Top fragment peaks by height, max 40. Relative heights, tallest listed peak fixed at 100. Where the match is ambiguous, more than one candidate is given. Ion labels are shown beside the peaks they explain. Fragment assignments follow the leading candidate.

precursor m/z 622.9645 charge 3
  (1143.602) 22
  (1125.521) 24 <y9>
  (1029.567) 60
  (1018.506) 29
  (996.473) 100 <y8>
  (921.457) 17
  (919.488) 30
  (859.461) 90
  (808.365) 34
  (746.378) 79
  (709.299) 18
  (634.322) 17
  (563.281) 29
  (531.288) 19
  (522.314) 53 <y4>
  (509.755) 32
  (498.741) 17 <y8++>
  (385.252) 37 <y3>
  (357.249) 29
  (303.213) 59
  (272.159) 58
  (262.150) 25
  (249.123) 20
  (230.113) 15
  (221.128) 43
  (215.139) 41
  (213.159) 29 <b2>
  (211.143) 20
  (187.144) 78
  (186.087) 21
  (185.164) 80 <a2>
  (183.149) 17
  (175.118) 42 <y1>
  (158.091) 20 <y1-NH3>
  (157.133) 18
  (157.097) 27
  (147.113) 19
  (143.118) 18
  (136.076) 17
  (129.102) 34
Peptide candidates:
#1 VLNADTQEPMMDHPLR, probable
Modifications: none
Formula: C78H127N23O26S2
Calculated monoisotopic mass: 1865.8764 Da
Mass error: -2.5 ppm
Intensity explained: 28%
Bonds covered: 6 of 15
Protein: Amyloid-beta A4 precursor protein-binding family A member 1 (Apba1, B2RUJ5)
Location: 533-548
Taxon: Mus musculus
Order not fixed by the main ion series: V1-L2, N3-Q7, P9-D12, P14-L15

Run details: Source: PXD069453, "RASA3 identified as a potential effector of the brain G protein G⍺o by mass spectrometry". Species of origin: Mus musculus. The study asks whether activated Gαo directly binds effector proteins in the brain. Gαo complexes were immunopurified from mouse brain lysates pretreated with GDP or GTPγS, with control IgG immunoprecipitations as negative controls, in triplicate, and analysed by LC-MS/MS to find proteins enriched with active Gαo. Experimental condition: material: whole brain lysate immunoprecipitate; treatment: anti-Gαo IP, GTPγS; dose: 100 µM nucleotide; extract: gel plug in-gel tryptic digest. The proteins were cleaved with trypsin. Instrument: Q Exactive Plus; fragmentation: HCD.